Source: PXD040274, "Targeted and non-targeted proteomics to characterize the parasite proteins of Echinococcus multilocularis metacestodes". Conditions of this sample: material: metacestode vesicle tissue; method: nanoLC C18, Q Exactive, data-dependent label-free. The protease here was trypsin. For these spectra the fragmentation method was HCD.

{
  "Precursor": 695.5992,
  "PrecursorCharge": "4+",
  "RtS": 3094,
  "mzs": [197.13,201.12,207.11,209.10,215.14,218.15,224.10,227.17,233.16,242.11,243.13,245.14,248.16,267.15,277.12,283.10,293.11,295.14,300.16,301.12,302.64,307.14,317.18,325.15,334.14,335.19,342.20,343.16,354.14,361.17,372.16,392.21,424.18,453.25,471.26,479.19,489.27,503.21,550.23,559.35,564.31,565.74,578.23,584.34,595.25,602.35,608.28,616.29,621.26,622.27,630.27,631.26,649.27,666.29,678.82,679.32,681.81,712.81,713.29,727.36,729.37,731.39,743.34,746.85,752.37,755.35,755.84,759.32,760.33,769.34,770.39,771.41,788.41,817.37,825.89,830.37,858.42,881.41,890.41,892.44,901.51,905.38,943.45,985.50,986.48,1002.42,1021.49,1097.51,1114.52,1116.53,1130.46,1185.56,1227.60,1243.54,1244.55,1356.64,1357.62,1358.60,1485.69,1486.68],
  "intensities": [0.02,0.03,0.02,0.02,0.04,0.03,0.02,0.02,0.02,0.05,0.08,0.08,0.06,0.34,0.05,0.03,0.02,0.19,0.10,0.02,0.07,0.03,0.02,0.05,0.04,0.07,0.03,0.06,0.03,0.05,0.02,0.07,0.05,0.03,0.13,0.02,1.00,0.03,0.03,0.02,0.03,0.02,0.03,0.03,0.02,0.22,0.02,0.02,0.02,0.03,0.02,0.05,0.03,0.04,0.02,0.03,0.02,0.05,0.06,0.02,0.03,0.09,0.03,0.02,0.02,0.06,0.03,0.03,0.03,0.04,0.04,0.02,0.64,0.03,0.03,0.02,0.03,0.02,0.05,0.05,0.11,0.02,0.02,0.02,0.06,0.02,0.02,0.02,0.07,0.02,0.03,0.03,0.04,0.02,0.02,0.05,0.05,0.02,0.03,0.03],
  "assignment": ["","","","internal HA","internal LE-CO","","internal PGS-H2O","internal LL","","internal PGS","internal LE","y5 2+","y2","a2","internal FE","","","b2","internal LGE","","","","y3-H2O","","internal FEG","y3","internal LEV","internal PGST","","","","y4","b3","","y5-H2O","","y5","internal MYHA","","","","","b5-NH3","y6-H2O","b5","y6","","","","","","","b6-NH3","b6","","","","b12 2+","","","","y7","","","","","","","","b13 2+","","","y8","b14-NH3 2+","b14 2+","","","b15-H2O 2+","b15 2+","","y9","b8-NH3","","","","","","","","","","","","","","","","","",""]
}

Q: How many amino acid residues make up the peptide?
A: It contains 25 residues.

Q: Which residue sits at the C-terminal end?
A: Lysine, K.

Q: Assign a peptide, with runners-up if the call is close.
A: FFEGNAQQMYHALLEVLGELPGSTK
Confidence in the match: 0.99

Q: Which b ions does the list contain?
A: b2, b3, b5, b6, b12, b13, b14 and b15.

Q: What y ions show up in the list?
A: y2, y3, y4, y5, y6, y7, y8 and y9.